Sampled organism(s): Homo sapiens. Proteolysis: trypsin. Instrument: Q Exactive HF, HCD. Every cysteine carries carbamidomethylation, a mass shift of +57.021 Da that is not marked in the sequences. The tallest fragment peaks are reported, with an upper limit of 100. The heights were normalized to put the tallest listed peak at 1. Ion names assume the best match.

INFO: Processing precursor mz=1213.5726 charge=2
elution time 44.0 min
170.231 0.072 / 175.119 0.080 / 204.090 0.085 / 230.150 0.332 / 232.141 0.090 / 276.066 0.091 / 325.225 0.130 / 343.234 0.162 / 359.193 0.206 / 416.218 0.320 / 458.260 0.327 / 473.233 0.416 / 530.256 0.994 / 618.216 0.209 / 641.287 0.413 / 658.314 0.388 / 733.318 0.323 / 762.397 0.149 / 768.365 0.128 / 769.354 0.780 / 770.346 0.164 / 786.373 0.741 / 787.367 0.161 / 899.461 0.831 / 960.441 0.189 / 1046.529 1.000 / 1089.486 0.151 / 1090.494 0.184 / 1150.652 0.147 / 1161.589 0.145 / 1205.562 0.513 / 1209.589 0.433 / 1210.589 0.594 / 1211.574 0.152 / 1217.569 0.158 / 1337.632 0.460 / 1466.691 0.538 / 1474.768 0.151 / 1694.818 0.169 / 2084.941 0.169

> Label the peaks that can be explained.
y3	359.193
y4	416.218
y5	473.233
y6	530.256
y7	658.314
y8	786.373
y9	899.461
y10	1046.529
y11	1209.589
y13	1466.691
b2	230.150
b3	343.234
b4	458.260
b6	733.318
b8	960.441
b9	1089.486
y7-NH3	641.287
y8-H2O	768.365
y8-NH3	769.354
y19-NH3²⁺	1090.494
b3-H2O	325.225
int. DC	276.066
y11 13C	1210.589

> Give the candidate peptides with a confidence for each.
TKIDCDNLEQYFIQQGGGPDK, confident

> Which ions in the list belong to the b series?
b2, b3, b4, b6, b8 and b9.

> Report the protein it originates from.
ATP-dependent RNA helicase DDX1 (DDX1, Q92499), residues 515 to 535.